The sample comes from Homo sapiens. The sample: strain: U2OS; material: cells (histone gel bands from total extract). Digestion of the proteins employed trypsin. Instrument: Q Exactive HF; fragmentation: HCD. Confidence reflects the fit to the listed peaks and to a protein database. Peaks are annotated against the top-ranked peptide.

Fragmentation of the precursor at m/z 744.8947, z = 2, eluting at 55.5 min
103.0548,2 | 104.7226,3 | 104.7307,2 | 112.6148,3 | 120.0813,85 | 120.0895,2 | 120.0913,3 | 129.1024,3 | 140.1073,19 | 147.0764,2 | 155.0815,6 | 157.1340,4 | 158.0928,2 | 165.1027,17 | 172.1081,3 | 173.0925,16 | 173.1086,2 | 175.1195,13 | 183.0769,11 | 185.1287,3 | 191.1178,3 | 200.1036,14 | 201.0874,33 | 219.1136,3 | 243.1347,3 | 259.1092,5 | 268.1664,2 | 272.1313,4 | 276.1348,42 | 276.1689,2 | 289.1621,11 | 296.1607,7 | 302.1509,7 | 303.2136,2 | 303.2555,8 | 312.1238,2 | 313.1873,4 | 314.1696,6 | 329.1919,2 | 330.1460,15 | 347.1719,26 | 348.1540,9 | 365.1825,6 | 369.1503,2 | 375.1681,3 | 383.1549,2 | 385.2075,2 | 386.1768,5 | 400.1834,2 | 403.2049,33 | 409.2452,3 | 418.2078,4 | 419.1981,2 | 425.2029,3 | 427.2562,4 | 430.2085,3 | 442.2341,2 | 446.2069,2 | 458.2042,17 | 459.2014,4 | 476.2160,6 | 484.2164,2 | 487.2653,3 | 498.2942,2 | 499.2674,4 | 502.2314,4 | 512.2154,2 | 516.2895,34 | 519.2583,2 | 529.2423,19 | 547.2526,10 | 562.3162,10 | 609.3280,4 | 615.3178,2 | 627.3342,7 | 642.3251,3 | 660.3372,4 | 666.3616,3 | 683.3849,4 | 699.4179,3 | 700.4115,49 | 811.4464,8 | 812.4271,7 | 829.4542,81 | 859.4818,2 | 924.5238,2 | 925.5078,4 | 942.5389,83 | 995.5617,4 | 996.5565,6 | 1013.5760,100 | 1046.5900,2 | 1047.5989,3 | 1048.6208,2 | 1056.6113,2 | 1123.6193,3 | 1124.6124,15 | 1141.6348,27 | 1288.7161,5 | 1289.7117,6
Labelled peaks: y1 +R 175.1195 | y2 +N 289.1621 | y3 +N 403.2049 | y4 +L 516.2895 | y5 +K[Propionyl] 700.4115 | y6 +E 829.4542 | y7 +L 942.5389 | y8 +A 1013.5760 | y9 +Q 1141.6348 | b2 +EA 201.0874 | b3 +F 348.1540 | b4 +Q 476.2160 | b5 +A 547.2526 | b6 +L 660.3372 | y1-NH3 158.0928 | y3-NH3 386.1768 | y4-NH3 499.2674 | y5-NH3 683.3849 | y6-H2O 811.4464 | y6-NH3 812.4271 | y7-H2O 924.5238 | y7-NH3 925.5078 | y8-H2O 995.5617 | y8-NH3 996.5565 | y9-H2O 1123.6193 | y9-NH3 1124.6124 | y9-H2O++ 562.3162 | b2-H2O 183.0769 | b3-H2O 330.1460 | b4-H2O 458.2042 | b5-H2O 529.2423 | b6-H2O 642.3251 | a2 173.0925 | a5 519.2583 | int AL-CO 157.1340 | int QA-CO 172.1081 | int AL 185.1287 | int AF-CO 191.1178 | int QA 200.1036 | int AF 219.1136 | int LE 243.1347 | int FQ 276.1348 | int EK[Propionyl]-H2O 296.1607 | int QAL 313.1873 | int EK[Propionyl] 314.1696 | int AFQ 347.1719 | int LEK[Propionyl]-H2O 409.2452 | int AFQA 418.2078 | int LEK[Propionyl] 427.2562 | int QALE 442.2341 | int ALEK[Propionyl] 498.2942 | imm(F) 120.0813
Possible peptides:
#1 EAFQALEK[Propionyl]LNNR	highly likely
Mods: propionylation on K8 | Formula: C65H105N19O21 | Theoretical neutral mass: 1487.7732 Da | Precursor mass error: +1.1 ppm | Intensity explained: 83% | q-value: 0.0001 | From protein: Twinfilin-1 (TWF1, Q12792) | Species: Homo sapiens | Observed mass: 1487.775 Da | Stretches of unproven order: E1-A2